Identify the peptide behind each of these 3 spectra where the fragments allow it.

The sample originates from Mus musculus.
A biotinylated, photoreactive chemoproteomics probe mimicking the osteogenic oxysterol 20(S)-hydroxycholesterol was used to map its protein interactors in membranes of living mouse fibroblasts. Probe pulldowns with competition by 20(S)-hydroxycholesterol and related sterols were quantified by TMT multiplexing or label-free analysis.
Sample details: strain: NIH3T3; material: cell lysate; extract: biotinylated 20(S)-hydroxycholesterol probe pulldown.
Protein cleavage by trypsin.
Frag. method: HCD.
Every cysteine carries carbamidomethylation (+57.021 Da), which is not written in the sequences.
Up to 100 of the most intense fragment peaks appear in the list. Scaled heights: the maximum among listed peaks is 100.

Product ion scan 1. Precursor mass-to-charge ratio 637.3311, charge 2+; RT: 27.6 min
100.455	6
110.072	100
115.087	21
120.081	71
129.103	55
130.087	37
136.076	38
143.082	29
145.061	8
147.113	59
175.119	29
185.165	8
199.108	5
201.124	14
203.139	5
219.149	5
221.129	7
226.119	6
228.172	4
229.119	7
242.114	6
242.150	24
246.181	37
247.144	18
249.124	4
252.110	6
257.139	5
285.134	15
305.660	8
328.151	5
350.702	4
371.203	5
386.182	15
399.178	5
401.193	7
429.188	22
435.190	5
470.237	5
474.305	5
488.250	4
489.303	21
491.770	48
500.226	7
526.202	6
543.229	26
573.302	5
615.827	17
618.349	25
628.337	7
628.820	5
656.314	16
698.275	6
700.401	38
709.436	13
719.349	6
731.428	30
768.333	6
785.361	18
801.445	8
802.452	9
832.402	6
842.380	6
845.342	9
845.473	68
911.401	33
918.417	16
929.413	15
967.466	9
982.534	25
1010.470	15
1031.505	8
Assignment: [+43.0058]-TFHNLEGSVVK (prob. 0.85)
Labelled peaks:
147.11 → y_1
246.18 → y_2
489.30 → y_5
618.35 → y_6
731.43 → y_7
845.47 → y_8
982.53 → y_9
491.77 → y_9++
145.06 → b_1
429.19 → b_3
543.23 → b_4
656.31 → b_5
785.36 → b_6
842.38 → b_7
929.41 → b_8
129.10 → y_1-H2O
130.09 → y_1-NH3
228.17 → y_2-H2O
526.20 → b_4-NH3
768.33 → b_6-NH3
911.40 → b_8-H2O
1010.47 → b_9-H2O
401.19 → a_3
628.82 → prec-NH3++
252.11 → int. HN
257.14 → int. FH-CO
285.13 → int. FH
399.18 → int. FHN
110.07 → immonium H
120.08 → immonium F

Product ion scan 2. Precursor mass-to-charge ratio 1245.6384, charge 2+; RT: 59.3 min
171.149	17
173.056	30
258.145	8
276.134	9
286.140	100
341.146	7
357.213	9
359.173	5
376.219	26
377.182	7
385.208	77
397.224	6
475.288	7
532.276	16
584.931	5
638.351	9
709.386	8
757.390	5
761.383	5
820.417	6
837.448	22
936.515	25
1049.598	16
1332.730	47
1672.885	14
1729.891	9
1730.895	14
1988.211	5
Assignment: [+43.0058]-ELVFQTGPENPWLVQAYVSAAK (prob. 0.90)
Labelled peaks:
376.22 → y_4
475.29 → y_5
638.35 → y_6
709.39 → y_7
837.45 → y_8
936.52 → y_9
1049.60 → y_10
1332.73 → y_12
1729.89 → y_16
173.06 → b_1
286.14 → b_2
385.21 → b_3
532.28 → b_4
761.38 → b_6
820.42 → y_8-NH3
258.15 → a_2
357.21 → a_3
276.13 → int. FQ
341.15 → int. PEN
359.17 → int. FQT-H2O
377.18 → int. FQT
397.22 → int. PWL
1730.90 → y_16 M+1

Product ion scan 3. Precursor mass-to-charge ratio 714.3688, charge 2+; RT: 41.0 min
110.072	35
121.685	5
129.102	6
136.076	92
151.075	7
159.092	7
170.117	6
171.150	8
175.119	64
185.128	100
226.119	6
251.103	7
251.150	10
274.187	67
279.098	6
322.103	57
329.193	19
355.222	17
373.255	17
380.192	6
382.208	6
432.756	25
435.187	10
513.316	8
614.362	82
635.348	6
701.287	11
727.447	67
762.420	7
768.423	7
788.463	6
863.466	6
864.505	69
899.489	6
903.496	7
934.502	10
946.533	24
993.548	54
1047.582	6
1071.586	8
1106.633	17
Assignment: [+43.0058]-DYLEHITAIGPR (prob. 0.80)
Labelled peaks:
175.12 → y_1
329.19 → y_3
513.32 → y_5
614.36 → y_6
727.45 → y_7
864.51 → y_8
432.76 → y_8++
993.55 → y_9
1106.63 → y_10
635.35 → y_11++
322.10 → b_2
435.19 → b_3
701.29 → b_5
355.22 → y_7-H2O++
185.13 → int. AI
251.15 → int. HI
380.19 → int. LEH
110.07 → immonium H
136.08 → immonium Y